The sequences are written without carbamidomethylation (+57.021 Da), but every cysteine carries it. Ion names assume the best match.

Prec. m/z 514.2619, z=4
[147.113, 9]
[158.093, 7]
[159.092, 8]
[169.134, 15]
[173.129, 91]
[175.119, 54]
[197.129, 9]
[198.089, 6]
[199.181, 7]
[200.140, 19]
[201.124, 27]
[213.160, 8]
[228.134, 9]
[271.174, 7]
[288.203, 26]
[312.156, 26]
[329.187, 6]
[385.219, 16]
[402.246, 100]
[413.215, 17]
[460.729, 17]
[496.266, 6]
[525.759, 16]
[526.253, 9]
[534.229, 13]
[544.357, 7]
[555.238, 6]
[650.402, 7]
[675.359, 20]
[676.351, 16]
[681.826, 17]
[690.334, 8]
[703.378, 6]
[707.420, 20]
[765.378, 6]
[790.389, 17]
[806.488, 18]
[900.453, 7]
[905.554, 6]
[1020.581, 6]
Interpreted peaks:
mz,ion
158.093,y1-NH3
169.134,int(PV-CO)
173.129,int(SI-CO)
175.119,y1
197.129,int(PV)
198.089,b2-H2O
200.140,int(IN-CO)
201.124,int(SI)
228.134,int(IN)
271.174,y2-NH3
288.203,y2
312.156,b3-NH3
385.219,y3-NH3
402.246,y3
460.729,b8-NH3 2+
525.759,b9-H2O 2+
526.253,b9-NH3 2+
555.238,b5-H2O
675.359,y5
681.826,b12-NH3 2+
690.334,b12 2+
790.389,y6
Sequences that fit:
1) QSIEDKVHMPVDCINIR (probable, 90%)
Molecular formula: C86H144N26O28S2; Theoretical neutral mass: 2053.0085 Da; Mass error: +4.9 ppm; Explained intensity: 75%; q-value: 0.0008; From protein: Pleckstrin homology domain-containing family B member 2 (Plekhb2, Q9QZC7); Residues: 41-57; Species: Mus musculus; Observed mass: 2053.018 Da; Residues whose order the peaks leave open: Q1-V11, C13-I14

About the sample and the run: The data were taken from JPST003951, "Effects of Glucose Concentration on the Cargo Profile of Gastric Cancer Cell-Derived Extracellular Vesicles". Derived from Mus musculus. Sample conditions: strain: GAN-KP gastric cancer cells; material: extracellular vesicles from conditioned medium. enzyme=trypsin. MS instrument: Q Exactive.